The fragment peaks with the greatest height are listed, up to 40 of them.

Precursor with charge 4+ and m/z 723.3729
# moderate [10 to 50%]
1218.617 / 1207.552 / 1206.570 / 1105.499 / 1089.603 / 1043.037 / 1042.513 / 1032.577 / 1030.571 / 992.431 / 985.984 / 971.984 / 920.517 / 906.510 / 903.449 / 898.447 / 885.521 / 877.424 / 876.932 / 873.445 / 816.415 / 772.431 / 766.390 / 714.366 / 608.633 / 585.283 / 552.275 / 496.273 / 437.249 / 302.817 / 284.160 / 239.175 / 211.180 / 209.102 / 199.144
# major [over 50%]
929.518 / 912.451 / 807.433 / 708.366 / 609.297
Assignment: AHTSAHQWDLLHAGLNAFLVVGDVYR
Assignment confidence: 90%
Modified residues: none; Monoisotopic mass: 2889.4674 Da; Mass error: -1.7 ppm; Explained intensity: 50%; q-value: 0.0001; From protein: Phenylalanine--tRNA ligase, mitochondrial (Fars2, Q99M01); Location: 154-179; Species: Mus musculus; Observed mass: 2889.462 Da; Order not fixed by the main ion series: A1-H2, T3-N16, V24-R26
Fragment matches: 199.14 -> internal VV | 209.10 -> b2+ | 437.25 -> y3+ | 552.28 -> y4+ | 608.63 -> b17+++ | 609.30 -> y5+ | 708.37 -> y6+ | 807.43 -> y7+ | 876.93 -> b16++ | 903.45 -> b17-H2O++ | 912.45 -> b17++ | 920.52 -> y8+ | 985.98 -> b18++ | 1042.51 -> b19++ | 1218.62 -> b23-H2O++

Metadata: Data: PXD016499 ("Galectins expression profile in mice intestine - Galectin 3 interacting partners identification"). In terms of species, the sample is from Mus musculus. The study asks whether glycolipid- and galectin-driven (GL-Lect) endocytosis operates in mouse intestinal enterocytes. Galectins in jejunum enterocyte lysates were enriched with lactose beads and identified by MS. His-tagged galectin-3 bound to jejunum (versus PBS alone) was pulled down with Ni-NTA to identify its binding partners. The sample: strain: C57BL/6; material: jejunum enterocytes. Protein cleavage by trypsin. Dissociation method: HCD.